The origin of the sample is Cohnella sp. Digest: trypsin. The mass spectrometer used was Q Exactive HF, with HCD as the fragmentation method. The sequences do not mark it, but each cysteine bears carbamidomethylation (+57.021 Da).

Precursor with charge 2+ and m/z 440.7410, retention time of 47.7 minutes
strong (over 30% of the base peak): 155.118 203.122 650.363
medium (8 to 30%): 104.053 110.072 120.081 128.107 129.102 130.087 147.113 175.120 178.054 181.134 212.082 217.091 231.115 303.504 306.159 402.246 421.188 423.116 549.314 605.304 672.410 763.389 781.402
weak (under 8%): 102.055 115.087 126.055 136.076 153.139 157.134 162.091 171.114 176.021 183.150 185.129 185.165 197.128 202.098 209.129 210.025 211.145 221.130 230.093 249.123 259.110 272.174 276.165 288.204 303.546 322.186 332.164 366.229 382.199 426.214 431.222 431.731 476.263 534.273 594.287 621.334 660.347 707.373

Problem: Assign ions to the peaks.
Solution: 175.120 y1 +R, 288.204 y2 +L, 402.246 y3 +N, 549.314 y4 +F, 650.363 y5 +T, 781.402 y6 +M, 231.115 b2 +VM, 332.164 b3 +T, 763.389 y6-18, 382.199 y6-18(2+), 203.122 a2, 431.731 precursor-18(2+), 221.130 internal TF-28, 249.123 internal TF, 104.053 M immonium, 120.081 F immonium

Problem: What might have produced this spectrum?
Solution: VMTFNLR, 0.99

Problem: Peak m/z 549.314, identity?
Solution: Ion: y4. m/z: 549.314. Corresponds to the last 4 residues (FNLR), charge 1+.

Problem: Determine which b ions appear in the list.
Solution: b2 and b3.

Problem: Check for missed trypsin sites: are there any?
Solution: No.